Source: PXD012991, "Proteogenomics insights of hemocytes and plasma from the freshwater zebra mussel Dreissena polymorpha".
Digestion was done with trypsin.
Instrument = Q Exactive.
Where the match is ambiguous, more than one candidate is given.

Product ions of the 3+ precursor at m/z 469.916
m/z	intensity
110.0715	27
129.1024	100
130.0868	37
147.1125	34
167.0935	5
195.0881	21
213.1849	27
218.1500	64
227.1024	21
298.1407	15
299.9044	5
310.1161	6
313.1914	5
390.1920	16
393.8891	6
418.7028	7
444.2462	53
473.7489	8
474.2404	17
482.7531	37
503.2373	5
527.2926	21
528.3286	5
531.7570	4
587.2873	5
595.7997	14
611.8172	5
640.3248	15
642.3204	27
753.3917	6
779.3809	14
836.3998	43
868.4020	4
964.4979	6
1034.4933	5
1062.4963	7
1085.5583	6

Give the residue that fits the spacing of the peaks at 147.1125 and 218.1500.
gap=71.0375; residue=alanine (A); residue mass=71.0371

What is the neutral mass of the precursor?
Using (m/z − 1.00728) × 3, the mass is 1406.726 Da.

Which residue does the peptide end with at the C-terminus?
Lysine (K).

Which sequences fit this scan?
1. KGHDAIRADPEAK 0.99

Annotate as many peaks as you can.
y1 = 147.1125, y2 = 218.1500, y4 = 444.2462, y10 = 1085.5583, y11(2+) = 611.8172, y12(2+) = 640.3248, b9 = 964.4979, b9(2+) = 482.7531, b11(2+) = 595.7997, y1-H2O = 129.1024, y1-NH3 = 130.0868, b9-H2O(2+) = 473.7489, b9-NH3(2+) = 474.2404, b11-NH3(2+) = 587.2873, GH-CO internal = 167.0935, GH internal = 195.0881, PE internal = 227.1024, PEA internal = 298.1407, GHD internal = 310.1161, imm. H = 110.0715

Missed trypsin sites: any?
The sequence shows 2: after K1 and R7.